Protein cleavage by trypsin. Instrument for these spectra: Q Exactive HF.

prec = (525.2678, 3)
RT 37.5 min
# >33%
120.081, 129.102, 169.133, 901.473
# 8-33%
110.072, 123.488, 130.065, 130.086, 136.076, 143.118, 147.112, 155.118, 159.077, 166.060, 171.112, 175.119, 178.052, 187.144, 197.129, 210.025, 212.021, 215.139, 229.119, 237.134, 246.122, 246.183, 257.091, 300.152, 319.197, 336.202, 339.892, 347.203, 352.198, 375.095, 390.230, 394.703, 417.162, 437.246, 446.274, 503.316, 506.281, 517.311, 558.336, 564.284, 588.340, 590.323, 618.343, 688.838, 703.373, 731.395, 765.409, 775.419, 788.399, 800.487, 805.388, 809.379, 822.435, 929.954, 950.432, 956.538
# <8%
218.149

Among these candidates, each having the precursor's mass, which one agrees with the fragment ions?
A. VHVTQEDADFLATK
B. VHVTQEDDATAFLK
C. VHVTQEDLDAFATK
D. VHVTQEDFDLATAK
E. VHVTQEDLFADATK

D (VHVTQEDFDLATAK).

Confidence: confident, 99%
Identified fragments: 147.112 [y1], 218.149 [y2], 319.197 [y3], 390.230 [y4], 503.316 [y5], 618.343 [y6], 765.409 [y7], 237.134 [b2], 336.202 [b3], 437.246 [b4], 809.379 [b7], 129.102 [y1-H2O], 130.086 [y1-NH3], 300.152 [internal-DLA], 110.072 [imm. H], 120.081 [imm. F]